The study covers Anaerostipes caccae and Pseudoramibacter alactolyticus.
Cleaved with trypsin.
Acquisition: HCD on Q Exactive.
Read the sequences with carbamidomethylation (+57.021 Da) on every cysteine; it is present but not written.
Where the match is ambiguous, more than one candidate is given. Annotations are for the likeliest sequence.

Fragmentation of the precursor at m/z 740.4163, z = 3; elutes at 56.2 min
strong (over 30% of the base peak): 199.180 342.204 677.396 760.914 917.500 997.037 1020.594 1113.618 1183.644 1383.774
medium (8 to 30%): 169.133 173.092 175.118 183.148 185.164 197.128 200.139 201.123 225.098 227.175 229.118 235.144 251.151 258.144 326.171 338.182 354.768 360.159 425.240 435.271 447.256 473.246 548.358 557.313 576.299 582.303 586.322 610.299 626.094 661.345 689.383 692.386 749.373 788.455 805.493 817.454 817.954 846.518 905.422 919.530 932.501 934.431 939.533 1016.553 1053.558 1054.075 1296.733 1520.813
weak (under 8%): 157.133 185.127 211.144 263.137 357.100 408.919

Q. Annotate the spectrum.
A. {"y11": 1383.774, "a2": 199.180, "b3": 342.204, "y9": 1183.644, "y8": 1020.594, "y16(2+)": 997.037, "y5": 677.396, "y12(2+)": 760.914, "y7": 919.530, "y4": 548.358, "y12": 1520.813, "internal LD": 229.118, "y11(2+)": 692.386, "y10": 1296.733, "y6-17": 788.455, "b2": 227.175, "internal SI": 201.123, "internal IH": 251.151, "internal DLM": 360.159, "internal LDLM": 473.246, "y1": 175.118, "y17(2+)": 1053.558, "internal HS": 225.098, "b5": 586.322, "y13(2+)+i": 817.954, "internal IHS": 338.182, "y13(2+)": 817.454, "y6": 805.493, "y15(2+)": 939.533, "y3": 435.271, "internal KE": 258.144}

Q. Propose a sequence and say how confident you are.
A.
1. LLDLMIHSIYTNKEIFLR, 0.99
Probably co-isolated: VYNFSAGPSALPVEVLETAQK [z=3] - b2 263.137, y4 447.256, y5 576.299, y6 689.383, y10 1113.618